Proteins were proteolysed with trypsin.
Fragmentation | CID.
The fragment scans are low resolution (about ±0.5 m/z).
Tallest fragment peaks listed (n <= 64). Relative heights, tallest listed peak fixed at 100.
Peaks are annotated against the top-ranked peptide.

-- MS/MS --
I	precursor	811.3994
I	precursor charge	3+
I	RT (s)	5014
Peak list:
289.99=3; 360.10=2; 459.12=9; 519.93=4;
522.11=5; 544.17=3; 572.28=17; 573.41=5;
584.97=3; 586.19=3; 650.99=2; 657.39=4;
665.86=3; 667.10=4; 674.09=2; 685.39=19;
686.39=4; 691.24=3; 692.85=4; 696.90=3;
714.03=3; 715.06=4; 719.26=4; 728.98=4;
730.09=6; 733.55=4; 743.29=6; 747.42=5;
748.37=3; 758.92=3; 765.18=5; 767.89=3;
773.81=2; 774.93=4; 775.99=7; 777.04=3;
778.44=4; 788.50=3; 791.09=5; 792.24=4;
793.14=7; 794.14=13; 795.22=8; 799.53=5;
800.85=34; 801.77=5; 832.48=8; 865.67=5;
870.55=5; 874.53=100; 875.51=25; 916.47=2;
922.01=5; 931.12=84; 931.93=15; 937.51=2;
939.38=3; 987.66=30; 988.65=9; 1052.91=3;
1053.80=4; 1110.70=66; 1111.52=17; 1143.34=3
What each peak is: 874.53 y15++, 931.12 y16++, 1110.70 y19++, 800.85 y14++, 987.66 y17++, 685.39 b6, 572.28 b5, 459.12 b4, 832.48 b7, 573.41 b5 isotope, 715.06 y12++, 686.39 b6 isotope, 584.97 y10++
Potential peptides:
1. VIDMLLFN[Deamidated]GMEELNNITEHAK [90%]
Calculated monoisotopic mass: 2431.1763 Da
Error: +0.0 ppm
Matched intensity: 60%
Bond coverage: 7 of 20
Neutral mass: 2431.176 Da
Residues whose order the peaks leave open: V1-I2, D3-M4, N8-G9, M10-E11, E12-K21